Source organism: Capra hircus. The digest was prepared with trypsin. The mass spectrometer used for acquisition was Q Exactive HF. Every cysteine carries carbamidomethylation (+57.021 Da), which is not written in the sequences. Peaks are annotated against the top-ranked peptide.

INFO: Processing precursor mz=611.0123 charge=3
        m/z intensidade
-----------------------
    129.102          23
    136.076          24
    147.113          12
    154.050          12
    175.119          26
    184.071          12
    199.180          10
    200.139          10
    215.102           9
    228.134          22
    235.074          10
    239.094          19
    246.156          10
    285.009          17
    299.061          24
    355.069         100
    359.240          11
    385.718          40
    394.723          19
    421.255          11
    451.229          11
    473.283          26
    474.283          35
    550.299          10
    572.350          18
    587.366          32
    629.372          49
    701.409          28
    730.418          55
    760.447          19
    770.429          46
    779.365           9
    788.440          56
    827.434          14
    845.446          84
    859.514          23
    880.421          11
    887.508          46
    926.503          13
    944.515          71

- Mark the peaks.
  175.119 y1 +R
246.156 y2 +A
359.240 y3 +L
473.283 y4 +N
572.350 y5 +V
629.372 y6 +G
730.418 y7 +T
845.446 y8 +D
944.515 y9 +V
474.283 b4
587.366 b5 +L
701.409 b6 +N
788.440 b7 +S
394.723 b7++
887.508 b8 +V
827.434 y8-H2O
926.503 y9-H2O
770.429 b7-H2O
385.718 b7-H2O++
760.447 a7
859.514 a8
200.139 int. LN-CO
215.102 int. VD
228.134 int. LN

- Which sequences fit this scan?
  1. RFGLLNSVVDTGVNLAR: confident

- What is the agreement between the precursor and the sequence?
  The calculated m/z equals 611.0110; accordingly, the error equals +2.1 ppm.

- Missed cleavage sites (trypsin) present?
  Yes; the enzyme missed 1, after R1.

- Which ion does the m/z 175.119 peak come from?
  The ion y1 gives the peak at m/z 175.119; it corresponds to the last residue (R), charge 1+.